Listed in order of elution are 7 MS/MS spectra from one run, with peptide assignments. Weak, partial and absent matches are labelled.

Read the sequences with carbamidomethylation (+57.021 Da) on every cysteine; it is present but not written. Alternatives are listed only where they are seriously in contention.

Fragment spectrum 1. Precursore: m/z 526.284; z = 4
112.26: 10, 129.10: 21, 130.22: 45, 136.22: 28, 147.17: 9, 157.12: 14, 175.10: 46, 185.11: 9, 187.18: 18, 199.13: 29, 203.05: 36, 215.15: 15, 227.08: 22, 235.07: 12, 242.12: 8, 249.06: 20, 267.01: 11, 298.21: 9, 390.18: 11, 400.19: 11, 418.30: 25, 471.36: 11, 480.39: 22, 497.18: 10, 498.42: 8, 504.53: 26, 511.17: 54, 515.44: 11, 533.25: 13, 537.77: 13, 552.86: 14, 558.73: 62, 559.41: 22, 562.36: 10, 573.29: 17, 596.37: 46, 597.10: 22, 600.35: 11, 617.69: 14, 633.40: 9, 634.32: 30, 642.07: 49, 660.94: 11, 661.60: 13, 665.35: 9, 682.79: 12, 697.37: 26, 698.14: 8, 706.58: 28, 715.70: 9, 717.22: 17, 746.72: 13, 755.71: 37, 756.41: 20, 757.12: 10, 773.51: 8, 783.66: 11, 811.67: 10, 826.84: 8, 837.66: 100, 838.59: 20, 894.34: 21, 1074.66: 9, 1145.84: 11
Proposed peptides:
#1 TTLLYVEHAN(deam)GQIKDGTLK (prob. 0.95)
Mods: deamidation on N10; Share of listed intensity explained: 53%; Order not shown by the fragments: G11-K14, G16-L18
Peak annotations:
147.17	y1
418.30	y4
533.25	y5
480.39	y9^2
1074.66	y10
537.77	y10^2
573.29	y11^2
642.07	y12^2
706.58	y13^2
755.71	y14^2
504.53	y14^3
837.66	y15^2
558.73	y15^3
894.34	y16^2
596.37	y16^3
634.32	y17^3
203.05	b2
129.10	y1-H2O
242.12	y2-H2O
400.19	y4-H2O
185.11	b2-H2O
298.21	b3-H2O
175.10	a2
471.36	y13^3 or y9-H2O^2
136.22	Imm-Y

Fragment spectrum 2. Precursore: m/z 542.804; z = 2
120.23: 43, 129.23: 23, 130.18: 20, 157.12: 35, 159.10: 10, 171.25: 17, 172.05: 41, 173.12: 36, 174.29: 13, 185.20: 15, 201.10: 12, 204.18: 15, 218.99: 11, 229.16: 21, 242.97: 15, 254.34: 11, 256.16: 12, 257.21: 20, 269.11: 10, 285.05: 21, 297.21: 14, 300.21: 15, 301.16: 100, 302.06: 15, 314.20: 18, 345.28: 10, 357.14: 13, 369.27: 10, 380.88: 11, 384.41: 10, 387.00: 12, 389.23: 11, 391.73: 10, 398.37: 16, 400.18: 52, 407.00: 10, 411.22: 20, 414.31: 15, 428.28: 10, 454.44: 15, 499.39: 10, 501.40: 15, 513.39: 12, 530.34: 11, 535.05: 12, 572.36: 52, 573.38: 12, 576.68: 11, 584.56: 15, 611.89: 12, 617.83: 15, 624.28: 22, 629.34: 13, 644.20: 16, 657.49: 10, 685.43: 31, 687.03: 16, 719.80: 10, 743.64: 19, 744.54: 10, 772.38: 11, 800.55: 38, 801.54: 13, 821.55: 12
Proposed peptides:
#1 (carb)-GALDIASLPGK (prob. 0.85)
#2 other (prob. 0.15)
Mods: carbamylation on the N-terminus; Share of listed intensity explained: 36%; Order not shown by the fragments: G1-A2, G10-K11
Peak annotations:
204.18	y2
301.16	y3
414.31	y4
501.40	y5
572.36	y6
685.43	y7
800.55	y8
172.05	b2
285.05	b3
400.18	b4
257.21	a3
573.38	y6+i
801.54	y8+i

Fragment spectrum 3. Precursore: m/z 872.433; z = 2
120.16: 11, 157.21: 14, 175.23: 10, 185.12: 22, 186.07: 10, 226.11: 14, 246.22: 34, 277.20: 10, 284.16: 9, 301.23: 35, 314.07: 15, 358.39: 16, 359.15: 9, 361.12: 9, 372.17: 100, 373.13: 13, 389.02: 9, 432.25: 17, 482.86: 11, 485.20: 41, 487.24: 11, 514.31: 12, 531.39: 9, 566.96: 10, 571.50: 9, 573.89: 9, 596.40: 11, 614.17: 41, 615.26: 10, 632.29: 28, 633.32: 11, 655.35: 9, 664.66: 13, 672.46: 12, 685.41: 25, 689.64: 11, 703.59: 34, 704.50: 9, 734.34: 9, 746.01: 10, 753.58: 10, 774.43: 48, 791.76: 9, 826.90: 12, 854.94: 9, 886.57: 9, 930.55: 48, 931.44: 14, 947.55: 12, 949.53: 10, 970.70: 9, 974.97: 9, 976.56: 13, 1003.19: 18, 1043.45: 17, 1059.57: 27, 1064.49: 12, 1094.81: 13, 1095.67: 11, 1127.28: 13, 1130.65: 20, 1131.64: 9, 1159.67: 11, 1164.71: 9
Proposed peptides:
#1 (carb)-AADALEAEGVAATVADAR (prob. 0.90)
Mods: carbamylation on the N-terminus; Share of listed intensity explained: 58%; Order not shown by the fragments: A1-A2, G9-V10
Peak annotations:
175.23	y1
246.22	y2
361.12	y3
432.25	y4
531.39	y5
632.29	y6
703.59	y7
774.43	y8
930.55	y10
1059.57	y11
1130.65	y12
186.07	b2
301.23	b3
372.17	b4
485.20	b5
614.17	b6
157.21	y1-H2O
514.31	y5-NH3
685.41	b7 or y7-H2O
373.13	b4+i
615.26	b6+i
633.32	y6+i
704.50	y7+i
931.44	y10+i
1131.64	y12+i

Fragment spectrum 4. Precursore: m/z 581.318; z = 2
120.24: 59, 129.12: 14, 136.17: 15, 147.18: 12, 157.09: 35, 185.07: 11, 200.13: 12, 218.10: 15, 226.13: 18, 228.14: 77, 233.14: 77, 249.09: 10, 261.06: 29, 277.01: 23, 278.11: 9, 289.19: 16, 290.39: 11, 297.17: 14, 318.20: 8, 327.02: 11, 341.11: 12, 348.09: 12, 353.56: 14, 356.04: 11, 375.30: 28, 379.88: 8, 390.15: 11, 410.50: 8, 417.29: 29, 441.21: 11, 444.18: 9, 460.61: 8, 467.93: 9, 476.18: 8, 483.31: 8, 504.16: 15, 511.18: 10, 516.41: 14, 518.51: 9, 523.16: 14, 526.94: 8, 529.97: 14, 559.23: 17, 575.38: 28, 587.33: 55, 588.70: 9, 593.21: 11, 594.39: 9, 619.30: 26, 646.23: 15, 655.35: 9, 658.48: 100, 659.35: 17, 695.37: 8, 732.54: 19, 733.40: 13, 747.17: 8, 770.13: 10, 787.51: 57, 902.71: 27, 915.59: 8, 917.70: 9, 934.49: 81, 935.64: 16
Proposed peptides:
#1 (carb)-AIFEAAVQAAK (prob. 0.85)
#2 other (prob. 0.15)
Mods: carbamylation on the N-terminus; Share of listed intensity explained: 52%; Order not shown by the fragments: A1-I2
Peak annotations:
147.18	y1
218.10	y2
289.19	y3
417.29	y4
516.41	y5
587.33	y6
658.48	y7
787.51	y8
934.49	y9
467.93	y9^2
228.14	b2
375.30	b3
504.16	b4
575.38	b5
646.23	b6
129.12	y1-H2O
476.18	a4
200.13	a2 or y2-H2O
120.24	Imm-F
659.35	y7+i
935.64	y9+i

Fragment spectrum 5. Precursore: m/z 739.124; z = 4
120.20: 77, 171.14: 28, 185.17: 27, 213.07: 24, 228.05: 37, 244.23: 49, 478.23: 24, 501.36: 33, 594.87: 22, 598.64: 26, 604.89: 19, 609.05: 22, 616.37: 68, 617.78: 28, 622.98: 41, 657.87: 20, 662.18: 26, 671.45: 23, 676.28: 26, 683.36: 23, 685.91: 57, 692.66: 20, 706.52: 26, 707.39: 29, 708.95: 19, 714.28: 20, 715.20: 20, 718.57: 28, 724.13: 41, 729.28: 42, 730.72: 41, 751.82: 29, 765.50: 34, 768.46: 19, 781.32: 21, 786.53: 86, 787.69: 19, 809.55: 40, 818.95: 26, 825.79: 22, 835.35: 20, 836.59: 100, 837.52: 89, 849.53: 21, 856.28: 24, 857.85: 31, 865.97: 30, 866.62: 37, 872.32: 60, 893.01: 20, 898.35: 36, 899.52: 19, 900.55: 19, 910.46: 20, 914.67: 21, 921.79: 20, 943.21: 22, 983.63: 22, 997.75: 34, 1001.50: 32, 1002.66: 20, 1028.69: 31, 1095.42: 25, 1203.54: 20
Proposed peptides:
#1 (carb)-ALLHASEAFEEANKHFSELGIDVGTPK (prob. 0.70)
#2 other (prob. 0.30)
Peak annotations:
244.23	y2
501.36	y5
616.37	y6
729.28	y7
786.53	y8
1028.69	y10
921.79	y17^2
657.87	y18^3
1095.42	y20^2
730.72	y20^3
1203.54	y22^2
228.05	b2
478.23	b4
765.50	b7
836.59	b8
983.63	b9
714.28	b13^2
685.91	b18^3
768.46	y8-H2O
120.20	Imm-F
787.69	y8+i

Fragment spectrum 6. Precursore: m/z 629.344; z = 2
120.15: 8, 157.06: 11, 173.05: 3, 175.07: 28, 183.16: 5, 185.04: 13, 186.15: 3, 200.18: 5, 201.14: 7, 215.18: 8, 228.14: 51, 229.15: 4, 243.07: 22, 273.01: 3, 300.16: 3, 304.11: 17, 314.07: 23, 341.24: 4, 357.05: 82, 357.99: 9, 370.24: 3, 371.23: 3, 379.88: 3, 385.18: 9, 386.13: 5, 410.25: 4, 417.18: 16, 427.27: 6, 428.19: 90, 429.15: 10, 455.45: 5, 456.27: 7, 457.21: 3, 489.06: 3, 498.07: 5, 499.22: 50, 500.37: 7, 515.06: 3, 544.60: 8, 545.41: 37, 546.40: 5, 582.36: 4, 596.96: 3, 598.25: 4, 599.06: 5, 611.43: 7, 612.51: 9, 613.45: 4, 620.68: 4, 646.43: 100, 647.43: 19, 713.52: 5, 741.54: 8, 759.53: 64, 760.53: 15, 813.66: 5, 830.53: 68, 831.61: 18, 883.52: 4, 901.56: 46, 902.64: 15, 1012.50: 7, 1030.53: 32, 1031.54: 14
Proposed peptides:
#1 (carb)-AIEAALTQIER (prob. 0.90)
Mods: carbamylation on the N-terminus; Share of listed intensity explained: 78%; Order not shown by the fragments: A1-I2
Peak annotations:
175.07	y1
304.11	y2
417.18	y3
545.41	y4
646.43	y5
759.53	y6
830.53	y7
901.56	y8
1030.53	y9
228.14	b2
357.05	b3
428.19	b4
499.22	b5
157.06	y1-H2O
883.52	y8-H2O
1012.50	y9-H2O
410.25	b4-H2O
200.18	a2
357.99	b3+i
429.15	b4+i
500.37	b5+i
546.40	y4+i
647.43	y5+i
760.53	y6+i
831.61	y7+i
902.64	y8+i
1031.54	y9+i

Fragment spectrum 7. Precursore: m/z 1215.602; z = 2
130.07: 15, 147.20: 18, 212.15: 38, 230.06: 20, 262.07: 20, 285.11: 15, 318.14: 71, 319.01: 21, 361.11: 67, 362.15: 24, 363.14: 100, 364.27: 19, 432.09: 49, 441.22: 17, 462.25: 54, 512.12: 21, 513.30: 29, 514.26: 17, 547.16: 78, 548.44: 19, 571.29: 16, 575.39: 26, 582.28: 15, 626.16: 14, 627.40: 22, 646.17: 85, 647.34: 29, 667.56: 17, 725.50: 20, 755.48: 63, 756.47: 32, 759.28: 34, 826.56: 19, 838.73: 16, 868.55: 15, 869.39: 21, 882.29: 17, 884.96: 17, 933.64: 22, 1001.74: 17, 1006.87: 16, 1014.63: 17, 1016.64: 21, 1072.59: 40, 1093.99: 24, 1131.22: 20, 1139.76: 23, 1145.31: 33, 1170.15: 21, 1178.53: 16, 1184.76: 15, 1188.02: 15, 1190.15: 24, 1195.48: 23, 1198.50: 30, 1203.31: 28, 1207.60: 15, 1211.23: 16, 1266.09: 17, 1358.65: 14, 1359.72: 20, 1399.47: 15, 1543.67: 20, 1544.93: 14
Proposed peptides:
#1 (carb)-SVMADVLQNAVNEANQQIVTDK (prob. 0.90)
Mods: carbamylation on the N-terminus; Share of listed intensity explained: 47%; Order not shown by the fragments: S1-V2, N9-A10, V11-E13, A14-Q17
Peak annotations:
147.20	y1
262.07	y2
363.14	y3
462.25	y4
575.39	y5
1016.64	y9
1358.65	y12
1543.67	y14
230.06	b2
361.11	b3
432.09	b4
547.16	b5
646.17	b6
759.28	b7
1072.59	b10
130.07	y1-NH3
933.64	y17-H2O^2
212.15	b2-H2O
869.39	b8-H2O
362.15	b3+i
364.27	y3+i
647.34	b6+i

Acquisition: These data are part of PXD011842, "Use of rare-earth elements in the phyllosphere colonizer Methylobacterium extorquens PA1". Material from Methylorubrum extorquens PA1 was analysed. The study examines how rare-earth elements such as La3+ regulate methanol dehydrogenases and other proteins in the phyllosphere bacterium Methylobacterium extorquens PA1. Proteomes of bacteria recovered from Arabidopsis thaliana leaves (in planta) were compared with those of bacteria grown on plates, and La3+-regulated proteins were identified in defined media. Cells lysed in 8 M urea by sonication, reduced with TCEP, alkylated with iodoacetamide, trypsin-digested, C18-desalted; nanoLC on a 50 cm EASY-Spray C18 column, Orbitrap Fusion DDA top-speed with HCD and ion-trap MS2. Experimental condition: strain: PA1; material: bacterial cells. The sample was digested using trypsin. These are HCD spectra acquired on Orbitrap Fusion. MS2 resolution: low (0.5 m/z tolerance).